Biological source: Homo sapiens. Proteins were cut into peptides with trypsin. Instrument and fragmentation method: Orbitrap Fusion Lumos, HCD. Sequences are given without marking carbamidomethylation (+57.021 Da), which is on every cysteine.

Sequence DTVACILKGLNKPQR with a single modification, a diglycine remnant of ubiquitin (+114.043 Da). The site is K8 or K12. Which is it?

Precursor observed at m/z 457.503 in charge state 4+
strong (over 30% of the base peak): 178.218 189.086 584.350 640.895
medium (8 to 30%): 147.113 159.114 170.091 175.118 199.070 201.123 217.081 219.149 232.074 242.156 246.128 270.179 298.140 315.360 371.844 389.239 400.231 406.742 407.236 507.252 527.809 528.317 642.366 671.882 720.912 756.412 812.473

Putting the modification on K8 matches y7 2+ at 406.742, y4 at 528.317 and y7 at 812.473; putting it on K12 does not. The modification resides on K8; written in full, DTVACILK[+114.0429]GLNKPQR.

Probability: 0.98
Annotated peaks: 175.12 = y1, 189.09 = a2, 199.07 = b2-H2O, 201.12 = int(TV), 217.08 = b2, 232.07 = int(AC), 298.14 = b3-H2O, 400.23 = y3, 406.74 = y7 2+, 527.81 = y8 2+, 528.32 = y4, 584.35 = y9 2+, 640.90 = y10 2+, 642.37 = y5, 720.91 = y11 2+, 812.47 = y7